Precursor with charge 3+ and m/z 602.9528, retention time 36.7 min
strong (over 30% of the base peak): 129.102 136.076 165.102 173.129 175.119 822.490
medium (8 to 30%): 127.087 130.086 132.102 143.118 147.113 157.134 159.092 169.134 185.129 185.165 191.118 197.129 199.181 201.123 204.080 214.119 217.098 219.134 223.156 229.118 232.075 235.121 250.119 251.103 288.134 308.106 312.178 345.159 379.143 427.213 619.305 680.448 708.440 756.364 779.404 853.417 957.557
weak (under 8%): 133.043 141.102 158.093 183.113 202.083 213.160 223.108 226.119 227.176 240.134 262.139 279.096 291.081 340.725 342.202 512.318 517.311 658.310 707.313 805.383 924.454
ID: FC(cam)ALIDYAPHSNK(fo)DK
How sure: 70%
Alternatives: FC(cam)ALIDYAPHS(fo)NKDK (confidence 15%)
Neutral mass: 1805.837 Da
Fragment matches, assuming the first: 147.11 y1; 262.14 y2; 619.31 y5; 756.36 y6; 853.42 y7; 427.21 y7(2+); 924.45 y8; 308.11 b2; 379.14 b3; 129.10 y1-H2O; 130.09 y1-NH3; 342.20 LID internal; 345.16 C(cam)AL internal; 707.31 PHSNK(fo)D internal; 133.04 imm C(cam); 136.08 imm Y

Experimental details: Digestion: trypsin. Fragmented using HCD.